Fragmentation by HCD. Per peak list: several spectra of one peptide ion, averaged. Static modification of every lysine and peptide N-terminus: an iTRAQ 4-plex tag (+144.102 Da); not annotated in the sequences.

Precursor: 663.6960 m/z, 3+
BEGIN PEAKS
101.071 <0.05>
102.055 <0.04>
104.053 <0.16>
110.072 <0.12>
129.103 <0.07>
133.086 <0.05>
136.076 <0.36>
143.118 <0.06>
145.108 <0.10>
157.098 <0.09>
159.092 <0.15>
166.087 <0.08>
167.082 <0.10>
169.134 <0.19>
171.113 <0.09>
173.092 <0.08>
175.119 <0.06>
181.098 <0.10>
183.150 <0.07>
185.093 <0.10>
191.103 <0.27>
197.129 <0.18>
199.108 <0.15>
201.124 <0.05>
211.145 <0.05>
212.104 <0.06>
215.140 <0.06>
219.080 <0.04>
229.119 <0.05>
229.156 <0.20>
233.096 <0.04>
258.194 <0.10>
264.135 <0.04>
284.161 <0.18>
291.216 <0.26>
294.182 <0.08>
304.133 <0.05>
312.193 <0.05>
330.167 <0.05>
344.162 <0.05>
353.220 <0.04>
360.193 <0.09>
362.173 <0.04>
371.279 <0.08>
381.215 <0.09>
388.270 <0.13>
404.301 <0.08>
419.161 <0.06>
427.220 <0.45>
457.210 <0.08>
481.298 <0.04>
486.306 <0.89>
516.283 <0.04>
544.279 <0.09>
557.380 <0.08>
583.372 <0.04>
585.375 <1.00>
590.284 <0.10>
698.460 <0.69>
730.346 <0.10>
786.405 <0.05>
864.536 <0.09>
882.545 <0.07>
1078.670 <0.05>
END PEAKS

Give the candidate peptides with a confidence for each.
IIDVLPSPVYPTIDMTA [very strong]

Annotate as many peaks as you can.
{"104.053": "M immonium", "136.076": "Y immonium", "145.108": "cleaved tag", "157.098": "int. PS-CO", "167.082": "int. PS-H2O", "169.134": "int. PV-CO", "171.113": "int. PT-CO", "173.092": "y2-H2O", "181.098": "int. PT-H2O", "183.150": "int. LP-CO", "185.093": "int. PS", "191.103": "y2", "197.129": "int. PV", "199.108": "int. PT", "201.124": "int. ID-CO", "211.145": "int. LP", "215.140": "int. TI", "229.119": "int. ID", "233.096": "int. MT", "258.194": "b1", "284.161": "int. SPV", "294.182": "int. PTI-H2O", "304.133": "y3-H2O", "312.193": "int. PTI", "330.167": "int. TID", "344.162": "int. YPT-H2O", "360.193": "int. PVY", "362.173": "int. YPT", "371.279": "b2", "381.215": "int. PSPV", "419.161": "y4-H2O", "427.220": "int. PTID", "486.306": "b3", "544.279": "int. PSPVY", "557.380": "a4", "585.375": "b4", "698.460": "b5", "730.346": "y7-H2O", "864.536": "b7-H2O", "882.545": "b7", "1078.670": "b9"}

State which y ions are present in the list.
y2.

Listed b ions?
b1, b2, b3, b4, b5, b7 and b9.

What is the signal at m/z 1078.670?
m/z 1078.670 is labelled b9, which refers to the first 9 residues (IIDVLPSPV), charge 1+.